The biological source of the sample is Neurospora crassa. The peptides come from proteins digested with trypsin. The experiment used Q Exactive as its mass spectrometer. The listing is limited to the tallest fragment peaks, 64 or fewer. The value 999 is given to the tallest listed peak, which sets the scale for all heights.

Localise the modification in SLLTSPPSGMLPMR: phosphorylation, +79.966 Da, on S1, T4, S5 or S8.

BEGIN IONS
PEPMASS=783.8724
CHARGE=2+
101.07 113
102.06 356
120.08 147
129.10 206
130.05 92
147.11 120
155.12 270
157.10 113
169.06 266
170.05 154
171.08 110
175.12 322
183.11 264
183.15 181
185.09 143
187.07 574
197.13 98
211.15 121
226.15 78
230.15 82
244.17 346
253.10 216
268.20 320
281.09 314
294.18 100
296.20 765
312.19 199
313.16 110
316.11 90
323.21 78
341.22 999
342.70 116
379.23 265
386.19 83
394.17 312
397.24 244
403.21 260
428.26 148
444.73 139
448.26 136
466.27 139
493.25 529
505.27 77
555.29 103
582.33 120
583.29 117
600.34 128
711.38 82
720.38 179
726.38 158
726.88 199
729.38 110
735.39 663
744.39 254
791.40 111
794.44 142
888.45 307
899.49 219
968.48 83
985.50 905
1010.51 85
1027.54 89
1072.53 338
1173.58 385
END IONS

What is seen for b2 at 281.09, b3 at 394.17 and y11 at 1173.58 fits S1 and does not fit T4. Take b2 at 281.09, y10 at 1072.53 and y11 at 1173.58: this evidence fits S1 and not S5. Agreement with y9++ at 493.25, y9 at 985.50 and y11 at 1173.58 is found for S1 but not for S8. The modification is located at S1, i.e. S[Phospho]LLTSPPSGMLPMR.

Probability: 99%
Marked peaks:
y1: 175.12
b2-H3PO4: 183.11
a2: 253.10
b2: 281.09
b3-H3PO4: 296.20
y3-NH3: 386.19
b3: 394.17
b4-H3PO4: 397.24
y3: 403.21
y8++: 444.73
y9++: 493.25
int(PPSGML): 583.29
y7: 791.40
y8: 888.45
y9-NH3: 968.48
y9: 985.50
y10: 1072.53
y11: 1173.58